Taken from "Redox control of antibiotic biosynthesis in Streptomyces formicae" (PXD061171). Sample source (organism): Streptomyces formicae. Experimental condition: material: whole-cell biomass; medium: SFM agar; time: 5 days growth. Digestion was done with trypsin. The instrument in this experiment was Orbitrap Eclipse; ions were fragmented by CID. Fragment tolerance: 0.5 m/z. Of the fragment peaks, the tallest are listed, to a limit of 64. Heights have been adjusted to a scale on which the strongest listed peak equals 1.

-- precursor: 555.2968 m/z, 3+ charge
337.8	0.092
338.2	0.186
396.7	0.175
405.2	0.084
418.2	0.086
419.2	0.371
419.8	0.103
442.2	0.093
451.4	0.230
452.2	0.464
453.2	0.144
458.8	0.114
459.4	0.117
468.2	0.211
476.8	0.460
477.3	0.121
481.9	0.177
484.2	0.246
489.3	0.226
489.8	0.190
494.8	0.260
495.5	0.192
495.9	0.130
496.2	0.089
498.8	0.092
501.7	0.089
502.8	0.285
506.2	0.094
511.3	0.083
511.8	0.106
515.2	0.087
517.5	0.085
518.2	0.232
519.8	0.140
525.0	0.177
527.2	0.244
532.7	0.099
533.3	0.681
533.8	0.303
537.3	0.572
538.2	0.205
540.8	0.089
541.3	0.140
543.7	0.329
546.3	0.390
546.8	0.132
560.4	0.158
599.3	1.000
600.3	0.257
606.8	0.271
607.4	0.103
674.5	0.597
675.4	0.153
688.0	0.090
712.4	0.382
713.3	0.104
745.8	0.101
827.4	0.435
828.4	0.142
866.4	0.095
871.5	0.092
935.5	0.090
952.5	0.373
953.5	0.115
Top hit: [TMTpro]-LAANYDLFNYR 0.99
Intensity explained: 47%
Backbone bonds with an ion: 8 of 10
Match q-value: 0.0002
Protein's organism: Streptomyces formicae
Precursor neutral mass: 1662.869 Da
Stretches of unproven order: L1-A2, Y10-R11
Ion assignments:
337.8	0.092 <unassigned>
338.2	0.186 <y2>
396.7	0.175 <unassigned>
405.2	0.084 <unassigned>
418.2	0.086 <unassigned>
419.2	0.371 <b5^2+>
419.8	0.103 <unassigned>
442.2	0.093 <unassigned>
451.4	0.230 <unassigned>
452.2	0.464 <y3>
453.2	0.144 <y3 M+1>
458.8	0.114 <unassigned>
459.4	0.117 <unassigned>
468.2	0.211 <unassigned>
476.8	0.460 <b6^2+>
477.3	0.121 <unassigned>
481.9	0.177 <unassigned>
484.2	0.246 <unassigned>
489.3	0.226 <b2>
489.8	0.190 <unassigned>
494.8	0.260 <unassigned>
495.5	0.192 <unassigned>
495.9	0.130 <unassigned>
496.2	0.089 <unassigned>
498.8	0.092 <unassigned>
501.7	0.089 <unassigned>
502.8	0.285 <unassigned>
506.2	0.094 <unassigned>
511.3	0.083 <unassigned>
511.8	0.106 <unassigned>
515.2	0.087 <unassigned>
517.5	0.085 <unassigned>
518.2	0.232 <unassigned>
519.8	0.140 <unassigned>
525.0	0.177 <unassigned>
527.2	0.244 <unassigned>
532.7	0.099 <unassigned>
533.3	0.681 <b7^2+>
533.8	0.303 <unassigned>
537.3	0.572 <unassigned>
538.2	0.205 <unassigned>
540.8	0.089 <unassigned>
541.3	0.140 <unassigned>
543.7	0.329 <unassigned>
546.3	0.390 <unassigned>
546.8	0.132 <unassigned>
560.4	0.158 <b3>
599.3	1.000 <y4>
600.3	0.257 <y4 M+1>
606.8	0.271 <b8^2+>
607.4	0.103 <unassigned>
674.5	0.597 <b4>
675.4	0.153 <b4 M+1>
688.0	0.090 <unassigned>
712.4	0.382 <y5>
713.3	0.104 <y5 M+1>
745.8	0.101 <unassigned>
827.4	0.435 <y6>
828.4	0.142 <y6 M+1>
866.4	0.095 <unassigned>
871.5	0.092 <unassigned>
935.5	0.090 <unassigned>
952.5	0.373 <b6>
953.5	0.115 <b6 M+1>